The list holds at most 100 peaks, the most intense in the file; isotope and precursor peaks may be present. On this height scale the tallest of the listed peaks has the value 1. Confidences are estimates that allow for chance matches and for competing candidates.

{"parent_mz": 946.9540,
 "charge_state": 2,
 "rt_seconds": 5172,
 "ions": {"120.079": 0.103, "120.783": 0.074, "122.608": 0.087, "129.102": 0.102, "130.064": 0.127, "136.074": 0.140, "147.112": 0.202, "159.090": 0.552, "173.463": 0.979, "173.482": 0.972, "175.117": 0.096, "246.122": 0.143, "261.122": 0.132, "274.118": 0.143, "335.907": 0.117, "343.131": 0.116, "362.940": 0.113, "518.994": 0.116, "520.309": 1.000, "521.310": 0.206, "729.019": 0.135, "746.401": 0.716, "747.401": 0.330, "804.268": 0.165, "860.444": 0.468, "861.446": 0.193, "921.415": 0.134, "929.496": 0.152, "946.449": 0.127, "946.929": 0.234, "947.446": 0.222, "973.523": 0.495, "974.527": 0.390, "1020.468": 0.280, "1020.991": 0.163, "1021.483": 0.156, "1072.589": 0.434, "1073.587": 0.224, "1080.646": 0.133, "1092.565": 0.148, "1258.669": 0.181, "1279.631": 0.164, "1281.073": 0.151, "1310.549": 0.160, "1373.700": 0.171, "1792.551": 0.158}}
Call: WSSC(cam)NWVLNPEPYIK
ID confidence: 99%
Molecular formula: C88H125N21O24S | Monoisotopic mass: 1891.8927 Da | Intensity explained: 53% | Bond coverage: 8 of 14 | Neutral mass: 1891.893 Da | Order taken from the database: W1-S2, S3-N5, P10-E11, P12-I14
Ion assignments: y1 147.112 | y4 520.309 | y6 746.401 | y7 860.444 | y8 973.523 | y9 1072.589 | y10 1258.669 | b2 274.118 | y1-H2O 129.102 | b6-NH3 804.268 | a2 246.122 | int(PY) 261.122 | immonium Y 136.074 | immonium W 159.090 | y4 13C 521.310 | y6 13C 747.401 | y7 13C 861.446 | y8 13C 974.527 | y9 13C 1073.587

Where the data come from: Organism: Labeo rohita. Sample conditions: material: intestine tissue; treatment: vehicle (PBS injection); time: 48 hours post infection. Protease for the digest: trypsin. Spectra were recorded on Orbitrap Fusion using HCD fragmentation.